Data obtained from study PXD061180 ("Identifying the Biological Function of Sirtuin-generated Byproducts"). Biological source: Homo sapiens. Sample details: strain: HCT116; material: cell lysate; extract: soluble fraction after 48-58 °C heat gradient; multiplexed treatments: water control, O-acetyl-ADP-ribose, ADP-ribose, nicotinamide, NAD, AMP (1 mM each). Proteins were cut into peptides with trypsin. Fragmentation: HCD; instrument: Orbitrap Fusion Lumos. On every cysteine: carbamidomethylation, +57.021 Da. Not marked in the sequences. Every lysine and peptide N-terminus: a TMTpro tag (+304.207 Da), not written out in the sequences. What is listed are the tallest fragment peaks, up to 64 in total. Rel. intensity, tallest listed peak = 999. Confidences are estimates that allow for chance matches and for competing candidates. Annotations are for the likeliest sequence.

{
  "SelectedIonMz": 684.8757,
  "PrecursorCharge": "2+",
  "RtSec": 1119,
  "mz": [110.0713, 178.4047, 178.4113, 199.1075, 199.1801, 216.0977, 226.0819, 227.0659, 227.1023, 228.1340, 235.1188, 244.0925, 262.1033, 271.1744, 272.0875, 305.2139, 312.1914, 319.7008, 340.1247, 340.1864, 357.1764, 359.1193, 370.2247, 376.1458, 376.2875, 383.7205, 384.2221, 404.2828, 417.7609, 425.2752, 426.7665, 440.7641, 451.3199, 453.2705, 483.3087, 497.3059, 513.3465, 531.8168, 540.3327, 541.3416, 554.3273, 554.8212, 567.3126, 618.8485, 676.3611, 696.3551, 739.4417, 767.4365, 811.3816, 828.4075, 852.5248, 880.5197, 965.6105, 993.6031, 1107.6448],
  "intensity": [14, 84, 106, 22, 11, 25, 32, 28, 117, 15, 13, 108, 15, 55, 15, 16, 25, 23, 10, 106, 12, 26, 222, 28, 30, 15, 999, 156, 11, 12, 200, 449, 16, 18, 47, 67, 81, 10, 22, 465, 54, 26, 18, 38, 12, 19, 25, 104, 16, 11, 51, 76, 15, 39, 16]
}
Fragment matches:
b4^2	384.2221
b2	541.3416
b5^2	440.7641
b1	404.2828
internal-PE	227.1023
y2-H2O	244.0925
internal-PEI	340.1864
b4	767.4365
a2	513.3465
b5	880.5197
b6^2	497.3059
b7^2	554.3273
a5	852.5248
b6	993.6031
b8^2	618.8485
a1	376.2875
y3	376.1458
y3-NH3	359.1193
a4	739.4417
internal-PE-CO	199.1075
internal-PEIINE	696.3551
internal-PEII	453.2705
internal-PEIIN	567.3126
b7	1107.6448
y7-NH3	811.3816
tag ion	305.2139
y2	262.1033
internal-IN	228.1340
a6	965.6105
imm H	110.0713
internal-HP	235.1188
internal-INE	357.1764
precursor-NH3^2	676.3611
y7	828.4075
Sequence: VHPEIINEN (99%)
Theoretical neutral mass: 1367.7370 Da; Matched intensity: 77%; Cleavages seen: 7 of 8; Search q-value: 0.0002; Specificity: one end was not made by the enzyme